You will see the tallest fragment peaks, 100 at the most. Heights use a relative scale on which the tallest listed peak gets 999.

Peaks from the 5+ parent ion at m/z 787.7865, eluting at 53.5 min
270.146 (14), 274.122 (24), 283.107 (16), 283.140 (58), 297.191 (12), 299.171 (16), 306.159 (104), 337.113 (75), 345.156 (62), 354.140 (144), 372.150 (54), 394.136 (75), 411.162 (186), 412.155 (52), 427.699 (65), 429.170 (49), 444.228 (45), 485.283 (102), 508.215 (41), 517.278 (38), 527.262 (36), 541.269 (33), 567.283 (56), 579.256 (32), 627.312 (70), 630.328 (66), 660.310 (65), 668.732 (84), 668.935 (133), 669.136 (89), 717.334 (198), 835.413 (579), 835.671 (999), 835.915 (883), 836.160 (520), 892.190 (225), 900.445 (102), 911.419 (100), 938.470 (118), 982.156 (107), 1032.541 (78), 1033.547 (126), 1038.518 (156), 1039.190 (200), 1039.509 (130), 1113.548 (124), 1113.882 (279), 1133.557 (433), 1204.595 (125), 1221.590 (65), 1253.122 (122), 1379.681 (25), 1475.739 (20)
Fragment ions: 717.334 is y6; 411.162 is b4-H2O; 1038.518 is y29^3; 354.140 is b3-H2O; 1204.595 is y22^2; 1113.548 is b21^2; 1253.122 is y23^2; 306.159 is y2; 900.445 is y25^3; 911.419 is y8; 1221.590 is b23-H2O^2; 660.310 is y5; 427.699 is y7^2; 283.140 is int(QGP); 372.150 is b3; 429.170 is b4; 508.215 is b5-H2O; 527.262 is int(PQGLM); 579.256 is b6-H2O; 1475.739 is y14; 299.171 is int(QGL)
Possible peptides:
* ENQGPAPQGLMIGHPPQEMRGPHPPSGLLGHGPQEMR (90%)
Modified residues: none; Theoretical neutral mass: 3933.8937 Da; Mass error: +0.6 ppm; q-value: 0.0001; From protein: pre-mRNA 3' end processing protein WDR33 (Wdr33, Q8K4P0); Measured neutral mass: 3933.896 Da

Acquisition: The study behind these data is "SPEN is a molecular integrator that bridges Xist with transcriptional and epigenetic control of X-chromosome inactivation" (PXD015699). The sample under study is from Mus musculus. Sample conditions: material: nuclear extract; extract: GFP-trap immunoprecipitate. Protease: trypsin. The spectra come from Q Exactive HF-X, and fragmentation was by HCD.